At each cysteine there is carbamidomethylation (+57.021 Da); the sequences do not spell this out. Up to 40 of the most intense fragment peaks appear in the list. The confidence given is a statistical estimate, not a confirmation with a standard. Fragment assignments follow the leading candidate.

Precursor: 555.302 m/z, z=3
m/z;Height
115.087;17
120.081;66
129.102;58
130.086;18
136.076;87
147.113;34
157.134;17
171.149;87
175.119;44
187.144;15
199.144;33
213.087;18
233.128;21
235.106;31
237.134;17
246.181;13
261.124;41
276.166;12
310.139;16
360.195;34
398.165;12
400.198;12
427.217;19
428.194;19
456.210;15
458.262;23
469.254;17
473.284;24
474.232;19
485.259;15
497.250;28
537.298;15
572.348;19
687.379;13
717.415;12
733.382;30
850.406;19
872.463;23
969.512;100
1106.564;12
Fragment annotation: 175.119 -> y1 | 360.195 -> y3 | 473.284 -> y4 | 572.348 -> y5 | 687.379 -> y6 | 872.463 -> y8 | 969.512 -> y9 | 485.259 -> y9^2+ | 1106.564 -> y10 | 733.382 -> y13^2+ | 199.144 -> b2 | 171.149 -> a2 | 233.128 -> int(PY-CO) | 237.134 -> int(VH) | 261.124 -> int(PY) | 398.165 -> int(PGQD) | 400.198 -> int(YVH) | 497.250 -> int(PYVH) | 136.076 -> Y immonium
Call: VVPYVHPGQDVLANR [confident, 99%]
Modified residues: none; Molecular formula: C75H118N22O21; Theoretical neutral mass: 1662.8842 Da; Explained intensity: 58%; Protein's organism: Myxococcus xanthus; Neutral mass: 1662.884 Da

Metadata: Source organism: Myxococcus xanthus DK 1622. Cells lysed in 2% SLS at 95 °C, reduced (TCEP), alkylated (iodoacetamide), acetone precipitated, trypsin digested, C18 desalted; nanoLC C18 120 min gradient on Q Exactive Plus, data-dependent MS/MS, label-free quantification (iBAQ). Experimental condition: strain: DK1622 derivative. For digestion, trypsin was used.